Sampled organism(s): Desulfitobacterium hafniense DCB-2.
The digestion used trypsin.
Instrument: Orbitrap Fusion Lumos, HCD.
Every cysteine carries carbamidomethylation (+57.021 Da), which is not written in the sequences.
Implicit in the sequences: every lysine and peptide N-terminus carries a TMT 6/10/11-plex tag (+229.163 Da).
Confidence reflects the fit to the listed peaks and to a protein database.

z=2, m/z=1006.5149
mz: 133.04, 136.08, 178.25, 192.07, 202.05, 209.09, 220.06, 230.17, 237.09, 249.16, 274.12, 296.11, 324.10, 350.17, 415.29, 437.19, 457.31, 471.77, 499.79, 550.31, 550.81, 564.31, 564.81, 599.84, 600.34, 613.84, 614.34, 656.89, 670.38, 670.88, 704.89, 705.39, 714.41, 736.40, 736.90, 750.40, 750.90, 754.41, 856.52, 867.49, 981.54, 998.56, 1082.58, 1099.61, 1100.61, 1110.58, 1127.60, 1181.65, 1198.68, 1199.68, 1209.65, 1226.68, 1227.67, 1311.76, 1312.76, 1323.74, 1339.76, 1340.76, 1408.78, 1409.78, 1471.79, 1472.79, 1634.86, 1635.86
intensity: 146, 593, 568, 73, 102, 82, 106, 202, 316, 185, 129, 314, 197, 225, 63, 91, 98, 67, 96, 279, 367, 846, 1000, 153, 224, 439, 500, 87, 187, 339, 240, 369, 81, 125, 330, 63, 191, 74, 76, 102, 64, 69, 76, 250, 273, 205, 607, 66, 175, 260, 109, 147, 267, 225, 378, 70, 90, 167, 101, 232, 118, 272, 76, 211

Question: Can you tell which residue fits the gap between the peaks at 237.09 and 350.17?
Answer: Gap: 113.08 | Match: leucine or isoleucine (L/I) | Residue mass: 113.08

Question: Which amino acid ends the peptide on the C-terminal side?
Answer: It is tryptophan (W).

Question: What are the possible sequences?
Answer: ARQEGLGGEVLCYIW[+31.9898]
Estimated confidence: 0.90

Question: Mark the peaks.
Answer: 133.04 = imm(C(cam)); 136.08 = imm(Y); 230.17 = whole tag; 237.09 = y1; 350.17 = y2; 437.19 = int. LCY; 457.31 = b2; 499.79 = b8(2+); 564.31 = b9(2+); 564.81 = b9(2+) isotope; 613.84 = b10(2+); 614.34 = b10(2+) isotope; 670.38 = b11(2+); 714.41 = b4; 750.40 = b12(2+); 754.41 = b5-17; 867.49 = b6-17; 981.54 = b8-17; 998.56 = b8; 1099.61 = a9; 1100.61 = a9 isotope; 1110.58 = b9-17; 1127.60 = b9; 1198.68 = a10; 1209.65 = b10-17; 1226.68 = b10; 1311.76 = a11; 1339.76 = b11

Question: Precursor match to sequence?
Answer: With a calculated m/z of 1006.5091, the error comes to +5.8 ppm.

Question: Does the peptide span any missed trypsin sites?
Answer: Cleavage did not occur after R2; the total is 1.

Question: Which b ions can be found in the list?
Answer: b2, b4, b8, b9, b10, b11 and b12.